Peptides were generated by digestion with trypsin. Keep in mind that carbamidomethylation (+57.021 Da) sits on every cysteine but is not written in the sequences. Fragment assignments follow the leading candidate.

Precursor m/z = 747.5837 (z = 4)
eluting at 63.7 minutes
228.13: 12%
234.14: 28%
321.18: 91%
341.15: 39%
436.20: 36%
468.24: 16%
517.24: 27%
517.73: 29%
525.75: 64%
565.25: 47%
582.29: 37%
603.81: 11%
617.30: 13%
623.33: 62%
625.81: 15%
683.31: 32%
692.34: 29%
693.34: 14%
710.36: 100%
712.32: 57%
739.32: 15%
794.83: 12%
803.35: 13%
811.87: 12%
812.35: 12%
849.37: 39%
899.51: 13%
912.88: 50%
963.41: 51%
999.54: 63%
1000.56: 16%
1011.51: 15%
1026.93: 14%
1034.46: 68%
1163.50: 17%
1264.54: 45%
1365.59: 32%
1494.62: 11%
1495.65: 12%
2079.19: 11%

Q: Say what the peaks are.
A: 234.14 [y2+], 321.18 [y3+], 436.20 [y4+], 565.25 [y5+], 712.32 [y6+], 849.37 [y7+], 963.41 [y8+], 1034.46 [y9+], 517.73 [y9++], 1163.50 [y10+], 1264.54 [y11+], 1365.59 [y12+], 683.31 [y12++], 1494.62 [y13+], 812.35 [y14++], 912.88 [y16++], 1026.93 [y18++], 623.33 [b5+], 710.36 [b6+], 468.24 [b8++], 525.75 [b9++], 582.29 [b10++], 625.81 [b11++], 811.87 [b14++], 739.32 [y13-NH3++], 692.34 [b6-H2O+], 693.34 [b6-NH3+], 517.24 [b9-NH3++], 617.30 [b11-NH3++], 803.35 [b14-NH3++], 341.15 [internal PQD]

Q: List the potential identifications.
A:
1. KTQQHSPQDLSNEETTEANHFEDSSK: near certain

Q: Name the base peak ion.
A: At m/z 710.36 the ion is b6+, which denotes the first 6 residues (KTQQHS), charge 1+.

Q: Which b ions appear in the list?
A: b5, b6, b8, b9, b10, b11 and b14.

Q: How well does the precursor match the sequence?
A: Calculated m/z: 747.5867; error: -4.0 ppm.